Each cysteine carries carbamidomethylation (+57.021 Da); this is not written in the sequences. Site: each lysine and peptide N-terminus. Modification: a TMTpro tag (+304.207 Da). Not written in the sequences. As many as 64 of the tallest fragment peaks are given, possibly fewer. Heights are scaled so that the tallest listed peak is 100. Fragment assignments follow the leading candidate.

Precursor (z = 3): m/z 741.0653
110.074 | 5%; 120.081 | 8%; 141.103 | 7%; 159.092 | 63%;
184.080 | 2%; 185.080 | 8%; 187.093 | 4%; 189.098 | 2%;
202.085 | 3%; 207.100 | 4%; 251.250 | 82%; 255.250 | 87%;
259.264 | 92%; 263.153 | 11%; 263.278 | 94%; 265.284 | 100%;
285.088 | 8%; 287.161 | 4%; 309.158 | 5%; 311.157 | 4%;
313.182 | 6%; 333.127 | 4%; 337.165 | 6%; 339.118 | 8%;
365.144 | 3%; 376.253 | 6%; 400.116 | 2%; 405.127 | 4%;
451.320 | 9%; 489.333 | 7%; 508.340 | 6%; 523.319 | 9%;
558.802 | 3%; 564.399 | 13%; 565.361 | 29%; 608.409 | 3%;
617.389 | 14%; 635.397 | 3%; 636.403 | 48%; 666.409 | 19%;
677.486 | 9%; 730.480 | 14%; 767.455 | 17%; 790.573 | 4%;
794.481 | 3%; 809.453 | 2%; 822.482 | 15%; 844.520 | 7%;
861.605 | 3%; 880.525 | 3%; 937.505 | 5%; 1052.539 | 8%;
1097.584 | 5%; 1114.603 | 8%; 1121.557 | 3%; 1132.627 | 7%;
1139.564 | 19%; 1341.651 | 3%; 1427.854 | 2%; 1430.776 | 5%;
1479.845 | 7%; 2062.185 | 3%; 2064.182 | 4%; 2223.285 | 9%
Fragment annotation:
| m/z | ion |
|---|---|
| 159.092 | immonium W |
| 636.403 | b3 |
| 565.361 | y3 |
| 1139.564 | b7 |
| 666.409 | y4 |
| 767.455 | y5 |
| 822.482 | b4 |
| 451.320 | y1 |
| 523.319 | b2 |
| 120.081 | immonium F |
| 1052.539 | b6 |
| 508.340 | y2 |
| 376.253 | b1 |
| 937.505 | b5 |
| 1121.557 | b7-18 |
| 1341.651 | b9 |
| 608.409 | a3 |
| 794.481 | a4 |
Call: AFLWDDSMALTTGGK (0.99)
Chemical formula: C88[13C]14H159N19[15N]4O29S | Explained intensity: 29% | Observed mass: 2220.174 Da | Peptide ends: one end was not made by the enzyme | Order taken from the database: M8-A9

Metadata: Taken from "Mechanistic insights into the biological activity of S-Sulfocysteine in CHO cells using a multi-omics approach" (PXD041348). Sample from Cricetulus griseus. Proteins were digested with trypsin. The experiment used timsTOF Pro as its mass spectrometer.